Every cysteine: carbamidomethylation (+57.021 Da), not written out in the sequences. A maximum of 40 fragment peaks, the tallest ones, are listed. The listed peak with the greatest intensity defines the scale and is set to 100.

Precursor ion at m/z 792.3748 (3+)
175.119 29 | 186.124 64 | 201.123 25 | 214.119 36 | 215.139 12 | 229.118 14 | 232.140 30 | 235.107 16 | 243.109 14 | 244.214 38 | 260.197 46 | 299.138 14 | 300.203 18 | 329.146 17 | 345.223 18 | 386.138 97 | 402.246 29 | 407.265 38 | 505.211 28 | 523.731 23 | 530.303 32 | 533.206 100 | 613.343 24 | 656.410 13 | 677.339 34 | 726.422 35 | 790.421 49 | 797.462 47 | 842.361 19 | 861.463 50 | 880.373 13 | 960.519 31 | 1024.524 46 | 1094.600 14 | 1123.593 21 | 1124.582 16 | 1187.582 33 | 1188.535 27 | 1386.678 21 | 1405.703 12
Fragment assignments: 175.119 y1; 232.140 y2; 345.223 y3; 402.246 y4; 530.303 y5; 677.339 y6; 790.421 y7; 861.463 y8; 1024.524 y9; 1187.582 y10; 1386.678 y13; 214.119 b2; 329.146 b3; 842.361 b9; 1188.535 b13; 613.343 y6-CH4SO; 726.422 y7-CH4SO; 797.462 y8-CH4SO; 960.519 y9-CH4SO; 1123.593 y10-CH4SO; 186.124 a2; 235.107 AY internal
Candidates:
  NVDAQEGGAFGAAYYALM(ox)QGLGR - 0.99
Chemical formula: C103H155N29O34S
Monoisotopic mass: 2374.1012 Da
Explained intensity: 57%
Bond coverage: 14 of 22
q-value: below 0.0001

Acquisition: The specimen is from Entamoeba histolytica HM-1:IMSS. Sample conditions: strain: HM-1:IMSS; material: trophozoites; genotype: HA-EhRacM overexpression; treatment: DSP crosslinking; medium: BIS medium; extract: anti-HA co-immunoprecipitation eluate. The digest was prepared with trypsin. Instrument: Orbitrap Fusion Lumos.